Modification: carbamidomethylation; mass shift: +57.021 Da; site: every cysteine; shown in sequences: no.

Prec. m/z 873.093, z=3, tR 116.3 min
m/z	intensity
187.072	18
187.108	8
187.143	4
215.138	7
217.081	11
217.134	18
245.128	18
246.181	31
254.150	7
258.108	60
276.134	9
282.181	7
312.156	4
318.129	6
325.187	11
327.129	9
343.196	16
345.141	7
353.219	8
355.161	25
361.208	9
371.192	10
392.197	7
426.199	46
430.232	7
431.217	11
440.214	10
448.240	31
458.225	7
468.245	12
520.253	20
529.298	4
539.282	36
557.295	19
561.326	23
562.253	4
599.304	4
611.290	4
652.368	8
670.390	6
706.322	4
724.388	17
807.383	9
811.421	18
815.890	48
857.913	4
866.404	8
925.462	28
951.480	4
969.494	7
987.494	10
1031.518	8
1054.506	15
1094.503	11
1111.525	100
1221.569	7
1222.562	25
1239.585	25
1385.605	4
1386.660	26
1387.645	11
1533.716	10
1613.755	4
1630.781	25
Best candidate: ADAISVLTDTPFFQGENSYLSDVK
ID confidence: 65%
Lower-ranked matches: ADALSVLTDTPFFQGENSYLSDVK (confidence 35%)
The I/L forms fit the peaks equally well.
Neutral mass: 2616.257 Da
Peak labels, assuming the first:
187.072	18	b2
187.108	8	internal-SV
187.143	4	internal-LT-CO
215.138	7	internal-LT
217.081	11	internal-TD
217.134	18	internal-PF-CO
245.128	18	internal-PF
246.181	31	y2
254.150	7	n/a
258.108	60	b3
276.134	9	internal-FQ
282.181	7	n/a
312.156	4	n/a
318.129	6	internal-TDT
325.187	11	n/a
327.129	9	n/a
343.196	16	y3-H2O
345.141	7	n/a
353.219	8	n/a
355.161	25	n/a
361.208	9	y3
371.192	10	b4
392.197	7	internal-PFF
426.199	46	n/a
430.232	7	y4-H2O
431.217	11	y4-NH3
440.214	10	b5-H2O
448.240	31	y4
458.225	7	b5
468.245	12	n/a
520.253	20	internal-PFFQ
529.298	4	a6
539.282	36	b6-H2O
557.295	19	b6
561.326	23	y5
562.253	4	n/a
599.304	4	n/a
611.290	4	y11-H2O^2+
652.368	8	b7-H2O
670.390	6	n/a
706.322	4	internal-PFFQGE
724.388	17	y6
807.383	9	y14-NH3^2+
811.421	18	y7
815.890	48	y14^2+
857.913	4	y15-NH3^2+
866.404	8	y15^2+
925.462	28	y8
951.480	4	n/a
969.494	7	b10-H2O
987.494	10	b10
1031.518	8	n/a
1054.506	15	y9
1094.503	11	y10-NH3
1111.525	100	y10
1221.569	7	y11-H2O
1222.562	25	y11-NH3
1239.585	25	y11
1385.605	4	n/a
1386.660	26	y12
1387.645	11	n/a
1533.716	10	y13
1613.755	4	y14-NH3
1630.781	25	y14

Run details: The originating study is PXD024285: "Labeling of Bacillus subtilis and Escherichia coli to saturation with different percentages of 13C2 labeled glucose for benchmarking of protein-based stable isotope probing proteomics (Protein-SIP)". The study's record names Escherichia coli and Bacillus subtilis subsp. subtilis 6051-HGW. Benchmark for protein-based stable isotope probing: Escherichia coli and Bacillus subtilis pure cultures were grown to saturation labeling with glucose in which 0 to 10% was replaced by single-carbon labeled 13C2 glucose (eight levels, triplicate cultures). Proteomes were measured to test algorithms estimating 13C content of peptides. Recorded for this sample: strain: ATCC 6051; material: cells; medium: Bacillus minimal medium with glucose; treatment: glucose-2-13C labeling; dose: 0% 13C2 glucose (natural abundance). Proteins were proteolysed with trypsin. Instrument: Q Exactive Plus, HCD.